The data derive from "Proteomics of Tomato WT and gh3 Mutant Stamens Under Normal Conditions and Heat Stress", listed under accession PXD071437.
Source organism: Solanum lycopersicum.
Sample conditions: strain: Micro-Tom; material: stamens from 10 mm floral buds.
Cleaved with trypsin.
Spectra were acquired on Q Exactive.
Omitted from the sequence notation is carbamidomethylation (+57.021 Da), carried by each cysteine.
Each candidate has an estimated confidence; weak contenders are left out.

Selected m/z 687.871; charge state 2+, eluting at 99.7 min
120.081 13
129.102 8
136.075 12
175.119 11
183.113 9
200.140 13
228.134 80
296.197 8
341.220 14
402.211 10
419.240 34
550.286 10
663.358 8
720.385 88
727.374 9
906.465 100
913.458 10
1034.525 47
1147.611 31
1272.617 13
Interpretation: LNLQWGLMPFR
Estimated confidence: high
Other possibilities: -
Chemical formula: C65H99N17O14S
Cleavages seen: 8 of 10
Protein: Pyruvate kinase (LOC101261160, A0A3Q7I8G1)
Observed mass: 1373.727 Da
Explained peaks: 175.119 [y1], 419.240 [y3], 550.286 [y4], 663.358 [y5], 720.385 [y6], 906.465 [y7], 1034.525 [y8], 1147.611 [y9], 228.134 [b2], 341.220 [b3], 402.211 [y3-NH3], 200.140 [a2], 120.081 [immonium F]